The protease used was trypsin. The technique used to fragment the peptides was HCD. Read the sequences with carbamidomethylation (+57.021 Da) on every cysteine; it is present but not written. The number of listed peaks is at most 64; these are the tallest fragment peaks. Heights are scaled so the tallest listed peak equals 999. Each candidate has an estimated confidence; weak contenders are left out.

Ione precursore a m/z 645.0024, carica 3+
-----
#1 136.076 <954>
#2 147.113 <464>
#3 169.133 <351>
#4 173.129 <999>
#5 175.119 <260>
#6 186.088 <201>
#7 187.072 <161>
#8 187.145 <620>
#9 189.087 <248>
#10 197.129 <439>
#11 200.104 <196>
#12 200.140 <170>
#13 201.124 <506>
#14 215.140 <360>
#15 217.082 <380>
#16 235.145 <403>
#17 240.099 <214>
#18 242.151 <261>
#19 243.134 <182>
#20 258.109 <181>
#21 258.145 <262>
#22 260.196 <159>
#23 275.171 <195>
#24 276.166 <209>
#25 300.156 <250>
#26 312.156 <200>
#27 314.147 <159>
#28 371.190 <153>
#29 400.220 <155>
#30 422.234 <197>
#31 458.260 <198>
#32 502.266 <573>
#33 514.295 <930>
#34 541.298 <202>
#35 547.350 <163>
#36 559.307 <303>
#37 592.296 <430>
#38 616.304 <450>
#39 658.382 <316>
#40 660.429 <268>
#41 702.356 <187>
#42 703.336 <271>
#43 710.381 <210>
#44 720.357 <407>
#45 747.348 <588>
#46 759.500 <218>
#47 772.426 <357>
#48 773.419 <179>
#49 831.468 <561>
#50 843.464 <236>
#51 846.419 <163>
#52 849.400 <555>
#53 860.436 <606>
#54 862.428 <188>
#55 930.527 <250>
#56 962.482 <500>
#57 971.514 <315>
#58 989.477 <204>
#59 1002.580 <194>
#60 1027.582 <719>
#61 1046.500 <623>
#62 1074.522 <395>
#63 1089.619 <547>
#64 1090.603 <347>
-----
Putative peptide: KSEITVNAQLEQSTEQK
Confidence: 99%
Modifications: none
Chemical formula: C80H137N23O32
Calculated mass: 1931.9800 Da
Bond coverage: 11 of 16
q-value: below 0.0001
Precursor neutral mass: 1931.985 Da
Stretches of unproven order: K1-I4, S13-E15
Fragment annotation: y1 (147.113); y2-NH3 (258.145); y2 (275.171); int(NAQ) (314.147); b8 2+ (422.234); b4 (458.260); b5-H2O (541.298); b5 (559.307); y5 (592.296); b6 (658.382); y6-H2O (702.356); y6-NH3 (703.336); y6 (720.357); b7 (772.426); b8 (843.464); y7 (849.400); y8 (962.482); b9 (971.514)